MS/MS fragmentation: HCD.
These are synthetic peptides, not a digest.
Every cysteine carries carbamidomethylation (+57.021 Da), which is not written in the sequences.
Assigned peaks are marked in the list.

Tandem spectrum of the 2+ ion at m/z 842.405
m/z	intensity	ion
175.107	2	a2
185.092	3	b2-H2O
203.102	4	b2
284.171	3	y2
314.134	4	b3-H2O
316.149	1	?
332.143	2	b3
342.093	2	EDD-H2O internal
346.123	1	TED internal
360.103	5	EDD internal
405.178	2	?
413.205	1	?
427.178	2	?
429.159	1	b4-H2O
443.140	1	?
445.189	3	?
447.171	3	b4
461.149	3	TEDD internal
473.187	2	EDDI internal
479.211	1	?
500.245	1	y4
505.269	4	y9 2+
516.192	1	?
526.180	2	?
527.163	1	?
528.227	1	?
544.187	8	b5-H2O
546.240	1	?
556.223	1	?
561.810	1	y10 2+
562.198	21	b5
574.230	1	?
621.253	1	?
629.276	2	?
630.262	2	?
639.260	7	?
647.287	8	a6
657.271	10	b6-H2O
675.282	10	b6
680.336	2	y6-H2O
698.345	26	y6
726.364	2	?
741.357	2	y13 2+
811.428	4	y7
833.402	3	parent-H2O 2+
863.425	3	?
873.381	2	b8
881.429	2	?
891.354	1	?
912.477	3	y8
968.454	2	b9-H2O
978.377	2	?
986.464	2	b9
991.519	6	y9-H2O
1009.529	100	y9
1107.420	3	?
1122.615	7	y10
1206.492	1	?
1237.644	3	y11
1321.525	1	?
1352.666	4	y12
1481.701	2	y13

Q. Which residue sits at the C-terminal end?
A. Residue: lysine (K).

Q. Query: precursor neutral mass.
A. Mass (neutral) 1682.795 Da, computed as (m/z − 1.00728) × 2.

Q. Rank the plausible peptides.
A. TTEDDIPTLPTSEHK [99%]

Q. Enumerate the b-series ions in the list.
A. b2, b3, b4, b5, b6, b8 and b9.

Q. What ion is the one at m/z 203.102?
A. m/z: 203.102 | Ion: b2 | Description: the first 2 residues (TT), charge 1+